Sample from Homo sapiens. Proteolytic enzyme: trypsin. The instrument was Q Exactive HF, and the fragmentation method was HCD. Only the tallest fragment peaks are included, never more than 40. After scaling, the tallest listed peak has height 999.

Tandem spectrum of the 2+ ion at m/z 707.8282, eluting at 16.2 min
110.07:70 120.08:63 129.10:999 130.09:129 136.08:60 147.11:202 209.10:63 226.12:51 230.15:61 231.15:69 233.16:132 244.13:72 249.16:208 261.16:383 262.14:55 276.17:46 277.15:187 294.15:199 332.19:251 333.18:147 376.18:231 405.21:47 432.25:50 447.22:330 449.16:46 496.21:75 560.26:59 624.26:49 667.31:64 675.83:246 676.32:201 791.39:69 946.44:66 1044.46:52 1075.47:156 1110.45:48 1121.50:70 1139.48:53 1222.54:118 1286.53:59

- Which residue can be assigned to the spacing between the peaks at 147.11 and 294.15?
  The difference is 147.04, which corresponds to methionine (M) with oxidation, residue mass 147.04.

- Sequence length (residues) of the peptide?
  Residue count: 12.

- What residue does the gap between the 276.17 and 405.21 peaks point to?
  Gap: 129.04 | Match: glutamate (E) | Residue mass: 129.04

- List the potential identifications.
  - KFEDATVQSDM(+15.99)K - 99%

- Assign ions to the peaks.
  - 120.08: F immonium
- 129.10: y1-H2O
- 130.09: y1-NH3
- 147.11: y1
- 230.15: y2-CH4SO
- 276.17: b2
- 294.15: y2
- 405.21: b3
- 496.21: y4
- 624.26: y5
- 791.39: b7
- 1121.50: b10
- 1139.48: y10

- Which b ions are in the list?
  b2, b3, b7 and b10.

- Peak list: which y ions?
  y1, y2, y4, y5 and y10.

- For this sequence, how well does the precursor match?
  theoretical_mz=707.8296; error=-1.9 ppm.

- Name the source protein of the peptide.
  Heat shock-related 70 kDa protein 2 (HSPA2, P54652), residues 78 to 89.